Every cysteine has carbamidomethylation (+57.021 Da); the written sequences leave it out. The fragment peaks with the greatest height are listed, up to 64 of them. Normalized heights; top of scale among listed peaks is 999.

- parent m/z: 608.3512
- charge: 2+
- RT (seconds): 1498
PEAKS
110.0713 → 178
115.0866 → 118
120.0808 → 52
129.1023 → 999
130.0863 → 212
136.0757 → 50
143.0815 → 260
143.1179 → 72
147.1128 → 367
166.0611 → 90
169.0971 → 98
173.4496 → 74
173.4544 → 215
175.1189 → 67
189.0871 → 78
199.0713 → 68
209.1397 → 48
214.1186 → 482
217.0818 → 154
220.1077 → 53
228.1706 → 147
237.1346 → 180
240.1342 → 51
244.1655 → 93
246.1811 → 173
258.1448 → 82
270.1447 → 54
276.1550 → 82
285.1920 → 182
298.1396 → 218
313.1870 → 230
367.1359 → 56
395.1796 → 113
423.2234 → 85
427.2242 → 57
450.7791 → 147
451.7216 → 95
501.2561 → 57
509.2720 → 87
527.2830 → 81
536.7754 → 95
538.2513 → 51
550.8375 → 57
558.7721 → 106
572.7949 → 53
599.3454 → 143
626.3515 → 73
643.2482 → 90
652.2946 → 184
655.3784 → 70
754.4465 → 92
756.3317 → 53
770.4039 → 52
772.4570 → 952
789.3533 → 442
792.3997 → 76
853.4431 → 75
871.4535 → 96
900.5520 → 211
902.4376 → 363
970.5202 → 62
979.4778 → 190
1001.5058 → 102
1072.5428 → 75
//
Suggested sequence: DTVKPTQTVVK - high
Formula: C53H94N14O18 | Calculated monoisotopic mass: 1214.6871 Da | Intensity explained: 46% | Bonds covered: 8 of 10 | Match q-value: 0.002
Fragment matches:
147.1128: y1
246.1811: y2
772.4570: y7
900.5520: y8
450.7791: y8++
550.8375: y10++
217.0818: b2
770.4039: b7
871.4535: b8
970.5202: b9
129.1023: y1-H2O
130.0863: y1-NH3
228.1706: y2-H2O
754.4465: y7-H2O
199.0713: b2-H2O
298.1396: b3-H2O
853.4431: b8-H2O
189.0871: a2
599.3454: p-H2O++
527.2830: internal-PTQTV
626.3515: internal-PTQTVV

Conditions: Species listed for the study: Sulfurospirillum multivorans and Sulfurospirillum cavolei NBRC 109482. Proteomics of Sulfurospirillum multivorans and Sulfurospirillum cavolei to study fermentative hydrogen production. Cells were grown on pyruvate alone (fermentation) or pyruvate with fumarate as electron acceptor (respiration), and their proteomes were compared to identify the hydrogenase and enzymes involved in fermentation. Sample conditions: material: cells; extract: crude extract, short SDS gel cleanup. Proteins were digested with trypsin. The instrument in this experiment was Orbitrap Fusion; ions were fragmented by HCD.